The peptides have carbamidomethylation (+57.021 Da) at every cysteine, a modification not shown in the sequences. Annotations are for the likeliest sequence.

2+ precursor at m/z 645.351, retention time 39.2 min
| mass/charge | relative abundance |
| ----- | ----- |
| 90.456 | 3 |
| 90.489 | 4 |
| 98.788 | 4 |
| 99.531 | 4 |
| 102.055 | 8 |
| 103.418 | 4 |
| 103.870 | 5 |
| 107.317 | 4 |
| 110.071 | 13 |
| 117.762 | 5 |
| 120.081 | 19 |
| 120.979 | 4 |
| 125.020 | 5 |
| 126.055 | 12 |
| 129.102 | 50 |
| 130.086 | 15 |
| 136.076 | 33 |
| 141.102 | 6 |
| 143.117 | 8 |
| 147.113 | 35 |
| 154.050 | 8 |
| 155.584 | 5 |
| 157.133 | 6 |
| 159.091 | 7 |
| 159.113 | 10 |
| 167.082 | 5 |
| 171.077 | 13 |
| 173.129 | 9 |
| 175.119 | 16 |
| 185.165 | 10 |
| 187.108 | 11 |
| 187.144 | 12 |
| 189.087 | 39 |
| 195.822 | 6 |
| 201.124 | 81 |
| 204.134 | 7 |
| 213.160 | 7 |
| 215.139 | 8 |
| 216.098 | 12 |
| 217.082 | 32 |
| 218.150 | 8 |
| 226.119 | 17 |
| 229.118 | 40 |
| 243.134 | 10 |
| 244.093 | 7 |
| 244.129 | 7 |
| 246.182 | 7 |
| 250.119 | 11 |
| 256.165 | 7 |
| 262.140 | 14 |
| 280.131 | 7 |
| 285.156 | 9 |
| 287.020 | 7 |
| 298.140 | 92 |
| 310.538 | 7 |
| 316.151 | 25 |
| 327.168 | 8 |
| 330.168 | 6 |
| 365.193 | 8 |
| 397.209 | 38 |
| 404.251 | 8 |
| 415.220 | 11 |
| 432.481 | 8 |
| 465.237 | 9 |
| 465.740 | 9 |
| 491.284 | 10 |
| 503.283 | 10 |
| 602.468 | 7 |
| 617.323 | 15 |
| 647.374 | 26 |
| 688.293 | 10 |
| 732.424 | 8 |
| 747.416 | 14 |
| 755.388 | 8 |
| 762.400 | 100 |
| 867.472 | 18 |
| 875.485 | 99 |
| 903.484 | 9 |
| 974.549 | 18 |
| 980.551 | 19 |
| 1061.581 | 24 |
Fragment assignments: {"147.113": "y1", "246.182": "y2", "404.251": "y4", "491.284": "y5", "647.374": "y7", "762.400": "y8", "875.485": "y9", "974.549": "y10", "1061.581": "y11", "229.118": "b2", "316.151": "b3", "415.220": "b4", "129.102": "y1-H2O", "130.086": "y1-NH3", "298.140": "b3-H2O", "397.209": "b4-H2O", "201.124": "a2", "159.113": "internal-SV-CO", "185.165": "internal-VI-CO", "187.108": "internal-SV", "213.160": "internal-VI", "226.119": "internal-GVS-H2O", "244.129": "internal-GVS"}
First choice: DLSVIDGVSGTVK 99%
Modified residues: none
Theoretical neutral mass: 1288.6874 Da
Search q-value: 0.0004
Measured neutral mass: 1288.687 Da
Termini: one end was not made by the enzyme
Residues whose order the peaks leave open: D1-L2, G7-V8, G10-T11

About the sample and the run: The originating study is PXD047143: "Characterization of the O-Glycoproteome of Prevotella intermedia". Organism of origin: Prevotella intermedia ATCC 25611 = DSM 20706. Experimental condition: strain: ATCC 25611. Cleaved with trypsin. Instrument for these spectra: Orbitrap Fusion Lumos.